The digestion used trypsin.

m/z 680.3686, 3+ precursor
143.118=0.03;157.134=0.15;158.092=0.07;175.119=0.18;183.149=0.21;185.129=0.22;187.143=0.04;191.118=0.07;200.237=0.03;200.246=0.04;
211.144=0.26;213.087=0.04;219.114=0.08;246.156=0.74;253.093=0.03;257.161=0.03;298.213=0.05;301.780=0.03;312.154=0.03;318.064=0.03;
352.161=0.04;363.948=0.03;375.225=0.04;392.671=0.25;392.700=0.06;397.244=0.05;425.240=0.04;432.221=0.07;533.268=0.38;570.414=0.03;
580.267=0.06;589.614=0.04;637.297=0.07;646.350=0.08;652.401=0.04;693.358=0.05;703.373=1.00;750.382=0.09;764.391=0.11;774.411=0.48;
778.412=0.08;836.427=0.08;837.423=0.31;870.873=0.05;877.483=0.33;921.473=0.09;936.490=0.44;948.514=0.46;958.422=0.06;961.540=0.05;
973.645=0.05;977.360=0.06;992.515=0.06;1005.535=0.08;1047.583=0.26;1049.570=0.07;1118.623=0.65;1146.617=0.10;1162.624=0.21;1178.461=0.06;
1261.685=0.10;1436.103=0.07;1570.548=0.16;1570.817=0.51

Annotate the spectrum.
| m/z | ion |
|---|---|
| 157.134 | a2 |
| 158.092 | y1-NH3 |
| 175.119 | y1 |
| 185.129 | b2 |
| 191.118 | int AF-CO |
| 219.114 | int AF |
| 246.156 | y2 |
| 253.093 | int DH |
| 298.213 | b3 |
| 352.161 | int DHV |
| 432.221 | y4 |
| 533.268 | y5 |
| 646.350 | y6 |
| 703.373 | y7 |
| 774.411 | y8 |
| 778.412 | b7 |
| 877.483 | b8 |
| 921.473 | y9 |
| 948.514 | b9 |
| 992.515 | y10 |
| 1047.583 | b10 |
| 1118.623 | b11 |
| 1162.624 | y12 |
| 1261.685 | y13 |

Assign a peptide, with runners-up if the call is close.
IALLDDHVAVAFAGLTADAR (confidence 0.99)

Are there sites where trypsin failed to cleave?
None were missed.

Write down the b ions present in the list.
b2, b3, b7, b8, b9, b10 and b11.